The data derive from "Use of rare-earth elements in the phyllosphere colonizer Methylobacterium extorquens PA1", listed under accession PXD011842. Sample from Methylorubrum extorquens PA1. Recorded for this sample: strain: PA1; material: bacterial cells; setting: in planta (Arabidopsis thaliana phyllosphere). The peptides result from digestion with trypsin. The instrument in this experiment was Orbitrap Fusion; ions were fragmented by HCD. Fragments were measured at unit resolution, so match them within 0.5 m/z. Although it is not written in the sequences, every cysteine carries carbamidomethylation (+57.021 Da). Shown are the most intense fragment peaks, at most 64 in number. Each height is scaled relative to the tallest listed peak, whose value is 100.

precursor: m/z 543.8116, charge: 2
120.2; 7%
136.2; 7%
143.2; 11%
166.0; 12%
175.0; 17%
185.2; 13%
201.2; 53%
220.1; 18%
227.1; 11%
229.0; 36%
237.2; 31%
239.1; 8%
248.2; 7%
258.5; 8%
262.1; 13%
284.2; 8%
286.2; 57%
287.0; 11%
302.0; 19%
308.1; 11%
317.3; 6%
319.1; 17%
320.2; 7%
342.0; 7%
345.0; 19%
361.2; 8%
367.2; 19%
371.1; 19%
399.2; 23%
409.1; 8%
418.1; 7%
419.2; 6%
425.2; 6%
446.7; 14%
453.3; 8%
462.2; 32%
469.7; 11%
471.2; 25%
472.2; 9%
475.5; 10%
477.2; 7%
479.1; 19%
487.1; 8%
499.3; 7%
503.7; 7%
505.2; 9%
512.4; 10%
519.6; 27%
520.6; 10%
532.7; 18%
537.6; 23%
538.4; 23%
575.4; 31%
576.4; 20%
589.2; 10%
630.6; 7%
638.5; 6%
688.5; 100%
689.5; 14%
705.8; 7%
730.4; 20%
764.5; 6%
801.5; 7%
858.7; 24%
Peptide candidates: {"DLGILLAESR": "almost certain, 99%"}
Elemental formula: C47H83N13O16 | Monoisotopic mass: 1085.6081 Da | Precursor error: +0.5 ppm | Intensity explained: 40% | Bond coverage: 7 of 9 | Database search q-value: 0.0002 | Neutral mass: 1085.609 Da
Peak annotations: y6 at 688.5, b3 at 286.2, a2 at 201.2, b2 at 229.0, y4 at 462.2, y5 at 575.4, b4 at 399.2, y6++ at 345.0, y1 at 175.0, y6 isotope at 689.5, y2 at 262.1, b5 at 512.4, y7 at 801.5